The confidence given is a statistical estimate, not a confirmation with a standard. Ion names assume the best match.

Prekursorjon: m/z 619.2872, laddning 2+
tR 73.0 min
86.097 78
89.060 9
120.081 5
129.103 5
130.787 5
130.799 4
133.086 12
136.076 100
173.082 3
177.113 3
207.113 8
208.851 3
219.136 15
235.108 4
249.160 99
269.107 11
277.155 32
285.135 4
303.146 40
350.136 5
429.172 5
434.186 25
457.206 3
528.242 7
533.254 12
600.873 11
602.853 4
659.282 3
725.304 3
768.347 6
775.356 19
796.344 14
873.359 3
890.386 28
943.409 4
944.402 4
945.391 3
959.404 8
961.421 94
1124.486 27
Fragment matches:
* 136.076 = imm Y
* 249.160 = a2
* 961.421 = y8
* 86.097 = imm L/I
* 303.146 = y2
* 277.155 = b2
* 890.386 = y7
* 1124.486 = y9
* 434.186 = y3
* 775.356 = y6
* 533.254 = y4
* 269.107 = internal-MH
* 207.113 = internal-YA-CO
* 350.136 = internal-YAD
* 120.081 = imm F
* 429.172 = internal-ADNQ
* 944.402 = y8-NH3
* 235.108 = internal-YA
* 285.135 = y2-H2O
* 943.409 = y8-H2O
* 457.206 = internal-DNQV
* 873.359 = y7-NH3
Peptide candidates:
1. IYADNQVMHF (confidence 99%)
Theoretical neutral mass: 1236.5597 Da | Bond coverage: 7 of 9 | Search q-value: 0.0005 | Protein match: DNA polymerase epsilon catalytic subunit A (POLE, Q07864) | Organism: Homo sapiens

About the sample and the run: Origin (species): Homo sapiens. Conditions of this sample: material: leukemic blasts; clinical group: acute myeloid leukemia; extract: MHC class I peptides. No digest: the peptides were measured without adding a protease. Spectra from Q Exactive HF.